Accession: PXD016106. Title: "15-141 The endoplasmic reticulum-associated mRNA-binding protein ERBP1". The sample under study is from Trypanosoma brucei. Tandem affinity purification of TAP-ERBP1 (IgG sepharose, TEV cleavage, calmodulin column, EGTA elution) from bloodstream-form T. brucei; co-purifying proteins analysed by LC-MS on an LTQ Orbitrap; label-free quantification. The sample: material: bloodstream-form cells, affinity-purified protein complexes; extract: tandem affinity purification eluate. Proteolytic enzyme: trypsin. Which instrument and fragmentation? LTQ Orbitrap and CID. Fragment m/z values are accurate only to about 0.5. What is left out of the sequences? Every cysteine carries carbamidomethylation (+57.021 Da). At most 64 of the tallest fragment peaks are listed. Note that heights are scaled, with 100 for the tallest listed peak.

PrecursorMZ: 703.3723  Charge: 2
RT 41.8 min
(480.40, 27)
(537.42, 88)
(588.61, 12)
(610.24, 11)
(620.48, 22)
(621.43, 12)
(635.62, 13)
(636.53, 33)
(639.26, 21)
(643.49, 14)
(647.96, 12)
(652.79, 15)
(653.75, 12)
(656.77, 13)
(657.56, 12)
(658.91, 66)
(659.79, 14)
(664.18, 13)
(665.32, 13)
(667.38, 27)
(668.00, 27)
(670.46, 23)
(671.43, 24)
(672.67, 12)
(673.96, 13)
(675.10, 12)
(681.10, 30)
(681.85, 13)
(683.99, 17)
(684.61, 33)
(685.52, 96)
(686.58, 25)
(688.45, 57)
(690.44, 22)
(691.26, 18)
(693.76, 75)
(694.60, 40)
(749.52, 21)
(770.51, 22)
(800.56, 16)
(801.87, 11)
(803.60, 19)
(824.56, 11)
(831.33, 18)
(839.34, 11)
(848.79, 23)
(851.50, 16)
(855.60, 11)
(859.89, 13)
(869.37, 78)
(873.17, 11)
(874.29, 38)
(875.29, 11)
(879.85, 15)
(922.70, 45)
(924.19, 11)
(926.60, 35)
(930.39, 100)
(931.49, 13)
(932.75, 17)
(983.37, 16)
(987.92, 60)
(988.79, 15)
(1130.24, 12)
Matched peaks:
480.40	y4
537.42	y5
636.53	y6
749.52	y7
770.51	b7
848.79	y8
926.60	b9
Sequence: EISEVVLVGGM(+15.99)TR (prob. 0.99)
PTMs: oxidation on M11; Formula: C59H104N16O21S; Monoisotopic mass: 1404.7283 Da; Precursor mass error: +1.3 ppm; Matched intensity: 15%; Bonds covered: 5 of 12; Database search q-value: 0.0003; From protein: Heat shock 70 kDa protein, mitochondrial, putative (Tb06.4F7.750, Q585X3); Species: Trypanosoma brucei; Residues whose order the peaks leave open: E1-V5, G10-R13